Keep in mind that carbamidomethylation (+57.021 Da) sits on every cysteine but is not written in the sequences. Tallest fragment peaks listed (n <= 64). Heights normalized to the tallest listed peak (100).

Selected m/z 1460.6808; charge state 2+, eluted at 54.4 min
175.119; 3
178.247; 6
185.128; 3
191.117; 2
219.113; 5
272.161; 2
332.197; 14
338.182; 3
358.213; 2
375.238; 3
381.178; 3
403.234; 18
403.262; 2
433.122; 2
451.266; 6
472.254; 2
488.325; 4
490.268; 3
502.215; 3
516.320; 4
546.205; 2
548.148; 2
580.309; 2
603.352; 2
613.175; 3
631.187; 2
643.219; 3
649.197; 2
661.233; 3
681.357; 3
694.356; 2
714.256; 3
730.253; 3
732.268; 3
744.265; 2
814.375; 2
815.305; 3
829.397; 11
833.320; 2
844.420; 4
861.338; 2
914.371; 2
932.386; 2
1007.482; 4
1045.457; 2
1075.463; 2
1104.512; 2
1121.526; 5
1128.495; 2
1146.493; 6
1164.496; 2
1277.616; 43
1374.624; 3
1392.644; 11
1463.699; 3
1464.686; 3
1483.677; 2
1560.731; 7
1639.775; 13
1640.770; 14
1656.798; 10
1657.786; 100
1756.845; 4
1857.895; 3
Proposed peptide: AFIALSDDDDTVPPAN(deam)GVNYYTELYR
Assignment confidence: secure
PTMs: deamidation on N16 | Chemical formula: C131H190N30O46 | Calculated mass: 2919.3450 Da | Mass error: +0.7 ppm | Backbone bonds with an ion: 19 of 25 | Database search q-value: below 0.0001 | Measured neutral mass: 2919.347 Da | Order not fixed by the main ion series: A1-F2, P14-A15, G17-V18
Annotated peaks: y1 (175.119), internal-IA (185.128), a2 (191.117), b2 (219.113), internal-ALS (272.161), b3 (332.197), y2 (338.182), a4 (375.238), internal-PPAN(deam) (381.178), b4 (403.234), internal-SDDD (433.122), y3 (451.266), a5 (488.325), b5 (516.320), y4 (580.309), b6 (603.352), y5 (681.357), y14++ (829.397), y6 (844.420), y7 (1007.482), b10-H2O (1045.457), y8 (1121.526), b11-H2O (1146.493), b11 (1164.496), y10 (1277.616), y11-H2O (1374.624), y11 (1392.644), y13 (1560.731), y14-H2O (1639.775), y14-NH3 (1640.770), y14 (1657.786), y15 (1756.845), y16 (1857.895)

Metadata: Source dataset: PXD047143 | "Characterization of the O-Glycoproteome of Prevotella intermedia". Derived from Prevotella intermedia ATCC 25611 = DSM 20706. Peptides were produced with trypsin as the protease. Data acquired on Orbitrap Fusion Lumos.